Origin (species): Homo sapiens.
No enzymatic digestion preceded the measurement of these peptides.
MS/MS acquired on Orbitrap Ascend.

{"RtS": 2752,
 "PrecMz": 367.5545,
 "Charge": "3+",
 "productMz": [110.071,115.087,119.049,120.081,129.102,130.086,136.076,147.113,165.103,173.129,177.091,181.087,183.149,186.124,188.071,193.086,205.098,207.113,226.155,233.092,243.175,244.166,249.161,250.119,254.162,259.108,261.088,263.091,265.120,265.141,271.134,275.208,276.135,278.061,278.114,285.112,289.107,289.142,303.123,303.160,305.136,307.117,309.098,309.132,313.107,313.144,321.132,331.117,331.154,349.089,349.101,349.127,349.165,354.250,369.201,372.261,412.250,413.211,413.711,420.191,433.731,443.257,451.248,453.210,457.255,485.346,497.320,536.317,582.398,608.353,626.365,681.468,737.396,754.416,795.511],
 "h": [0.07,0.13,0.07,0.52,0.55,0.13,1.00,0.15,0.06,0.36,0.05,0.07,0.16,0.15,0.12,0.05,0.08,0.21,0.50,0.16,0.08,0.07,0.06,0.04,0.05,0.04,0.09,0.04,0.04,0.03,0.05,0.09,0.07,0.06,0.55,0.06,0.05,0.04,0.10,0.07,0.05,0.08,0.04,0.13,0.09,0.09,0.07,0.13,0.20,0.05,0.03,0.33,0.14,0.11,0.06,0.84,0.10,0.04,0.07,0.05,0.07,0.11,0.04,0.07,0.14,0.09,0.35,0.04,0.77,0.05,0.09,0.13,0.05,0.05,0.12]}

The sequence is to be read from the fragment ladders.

The neutral mass calculated from the precursor m/z 367.5545 and charge 3+ is 1099.642 Da.

We read the y series from the C-terminus, starting from water plus a proton (19.018):
y1 147.113: +128.095 = K
y2 275.208: +128.095 = K
y3 372.261: +97.053 = P
y4 485.346: +113.085 = L/I
y5 582.398: +97.052 = P
y6 681.468: +99.070 = V
y7 795.511: +114.043 = N
Delta mass, final y ion to intact peptide (MH+): 305.14 = a gap of unknown composition

Result: [gap 305.14]NVPLPKK, incomplete where a mass is shown. Each L may be isoleucine.

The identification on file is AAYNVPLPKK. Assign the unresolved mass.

305.14 = AAY (calculated 305.138)
Total: 1099.639 Da calculated, 1099.642 Da from the precursor.

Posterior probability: 99%
Fragment matches: a2 (115.087), y1-H2O (129.102), y1-NH3 (130.086), Imm-Y (136.076), y1 (147.113), y4(2+) (243.175), y2 (275.208), y3-H2O (354.250), y3 (372.261), b4 (420.191), y4 (485.346), y5 (582.398), y6 (681.468), y7 (795.511)